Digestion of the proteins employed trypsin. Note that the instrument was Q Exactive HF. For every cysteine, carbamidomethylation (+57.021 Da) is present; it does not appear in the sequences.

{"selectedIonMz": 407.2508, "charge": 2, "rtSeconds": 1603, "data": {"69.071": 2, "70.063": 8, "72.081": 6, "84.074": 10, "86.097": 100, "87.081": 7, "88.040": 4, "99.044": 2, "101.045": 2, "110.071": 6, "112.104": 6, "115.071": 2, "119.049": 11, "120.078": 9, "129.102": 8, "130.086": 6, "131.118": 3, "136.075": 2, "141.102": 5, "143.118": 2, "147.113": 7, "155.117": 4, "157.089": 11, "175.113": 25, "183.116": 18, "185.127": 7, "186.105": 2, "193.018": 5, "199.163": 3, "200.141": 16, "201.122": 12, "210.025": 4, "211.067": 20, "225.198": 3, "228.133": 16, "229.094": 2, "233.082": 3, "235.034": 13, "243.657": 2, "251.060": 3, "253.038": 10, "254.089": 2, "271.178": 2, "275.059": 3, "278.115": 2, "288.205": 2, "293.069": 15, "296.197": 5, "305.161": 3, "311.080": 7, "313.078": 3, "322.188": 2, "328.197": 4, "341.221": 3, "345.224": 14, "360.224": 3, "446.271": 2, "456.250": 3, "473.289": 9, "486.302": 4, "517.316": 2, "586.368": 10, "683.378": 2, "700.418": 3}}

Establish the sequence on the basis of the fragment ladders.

At charge 2+, a precursor m/z of 407.2508 gives a neutral mass of 812.487 Da.

y fragments, read from the C-terminus, starting with one water and one proton (19.018):
y2 288.205: +269.187 = possibly L/I + R (order not shown)
y3 345.224: +57.019 = G
y4 473.289: +128.065 = Q
y5 586.368: +113.079 = L/I
y6 700.418: +114.050 = N
Subtracting the last y ion from MH+: 113.08 = L/I

b ions, from the N-terminus, starting at a proton (1.007):
b2 228.133: +227.126 = possibly A + R, or L/I + N, or Q + V (order not shown)
b3 341.221: +113.088 = L/I

Partial sequence: LNLQG{269.187}. Each L may be isoleucine.

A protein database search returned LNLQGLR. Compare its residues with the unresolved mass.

269.187 Da is LR, whose residues add up to 269.185.
The whole peptide comes to 812.487 Da, against 812.487 measured.

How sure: probable
Annotation: 86.097 (immonium L/I) | 200.141 (a2) | 228.133 (b2) | 271.178 (y2-NH3) | 288.205 (y2) | 328.197 (y3-NH3) | 341.221 (b3) | 345.224 (y3) | 456.250 (y4-NH3) | 473.289 (y4) | 586.368 (y5) | 683.378 (y6-NH3) | 700.418 (y6)